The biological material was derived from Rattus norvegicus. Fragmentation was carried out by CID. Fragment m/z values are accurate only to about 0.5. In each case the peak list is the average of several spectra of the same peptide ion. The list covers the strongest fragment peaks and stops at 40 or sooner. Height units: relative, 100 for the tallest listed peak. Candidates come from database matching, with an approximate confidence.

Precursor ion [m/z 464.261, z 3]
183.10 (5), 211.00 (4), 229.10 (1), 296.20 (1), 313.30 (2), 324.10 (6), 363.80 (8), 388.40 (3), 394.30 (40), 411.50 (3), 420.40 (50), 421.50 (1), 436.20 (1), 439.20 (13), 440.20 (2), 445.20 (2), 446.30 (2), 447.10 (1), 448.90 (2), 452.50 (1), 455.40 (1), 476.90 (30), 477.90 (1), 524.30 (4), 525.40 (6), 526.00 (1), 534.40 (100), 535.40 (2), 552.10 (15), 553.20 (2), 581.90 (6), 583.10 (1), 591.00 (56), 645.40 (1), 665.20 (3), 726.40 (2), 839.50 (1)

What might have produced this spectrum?
E[Glu->pyro-Glu]VLDILTAELHR 99%

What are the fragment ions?
  183.10 a2
  211.00 b2
  313.30 y5++
  324.10 b3
  363.80 y6++
  394.30 y10+++
  420.40 y7++
  439.20 b4
  440.20 b4 isotope
  476.90 y8++
  524.30 a5
  525.40 y9-H2O++
  534.40 y9++
  552.10 b5
  553.20 b5 isotope
  581.90 y10-H2O++
  591.00 y10++
  665.20 b6
  726.40 y6

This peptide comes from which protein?
2-Hydroxyacid oxidase 2 (Hao2, Q07523), residues 319 to 330.

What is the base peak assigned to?
Assignment for m/z 534.40: y9++, i.e. the last 9 residues (DILTAELHR), charge 2+.

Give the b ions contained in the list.
b2, b3, b4, b5 and b6.

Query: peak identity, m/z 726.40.
Ion: y6. m/z: 726.40. Corresponds to the last 6 residues (TAELHR), charge 1+.